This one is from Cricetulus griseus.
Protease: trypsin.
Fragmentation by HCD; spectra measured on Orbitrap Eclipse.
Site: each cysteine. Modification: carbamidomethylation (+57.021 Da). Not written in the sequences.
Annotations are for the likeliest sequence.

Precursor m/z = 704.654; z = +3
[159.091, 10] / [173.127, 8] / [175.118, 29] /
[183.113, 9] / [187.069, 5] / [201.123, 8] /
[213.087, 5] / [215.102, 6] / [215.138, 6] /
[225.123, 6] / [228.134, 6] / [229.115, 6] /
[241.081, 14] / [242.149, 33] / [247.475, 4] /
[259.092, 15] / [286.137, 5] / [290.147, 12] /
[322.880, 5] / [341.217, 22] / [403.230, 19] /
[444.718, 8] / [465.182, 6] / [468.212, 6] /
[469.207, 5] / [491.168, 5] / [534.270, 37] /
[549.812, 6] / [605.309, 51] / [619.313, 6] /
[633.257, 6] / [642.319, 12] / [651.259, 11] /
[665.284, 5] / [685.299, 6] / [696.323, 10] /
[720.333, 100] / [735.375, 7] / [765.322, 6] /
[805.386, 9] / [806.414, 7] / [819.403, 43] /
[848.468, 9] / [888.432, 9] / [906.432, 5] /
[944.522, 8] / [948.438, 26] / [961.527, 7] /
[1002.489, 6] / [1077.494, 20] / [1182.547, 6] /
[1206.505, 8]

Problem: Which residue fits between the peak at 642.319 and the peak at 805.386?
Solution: That is a gap of 163.067, so it matches tyrosine (Y) (residue mass 163.063).

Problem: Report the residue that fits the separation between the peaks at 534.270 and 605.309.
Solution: The residue mass of alanine (A) is 71.037, which matches the gap of 71.039.

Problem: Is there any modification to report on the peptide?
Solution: The answer is no.

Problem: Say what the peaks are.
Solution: y1 175.118 | y2 290.147 | y3 403.230 | y4 534.270 | y5 605.309 | y6 720.333 | y7 819.403 | y8 948.438 | y9 1077.494 | b2 242.149 | b3 341.217 | b5 642.319 | b6 805.386 | b7 906.432 | b2-NH3 225.123 | b7-H2O 888.432 | DA internal 187.069 | VD internal 215.102 | QV internal 228.134 | EE-H2O internal 241.081 | EE internal 259.092 | VDA internal 286.137 | immonium W 159.091

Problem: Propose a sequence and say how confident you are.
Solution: IQVWDYTEEEVDAMLDR [almost certain, 99%]

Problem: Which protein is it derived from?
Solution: 2'-deoxynucleoside 5'-phosphate N-hydrolase 1 (Dnph1, G3HYT5), residues 129 to 145.

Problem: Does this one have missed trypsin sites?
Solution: There are none.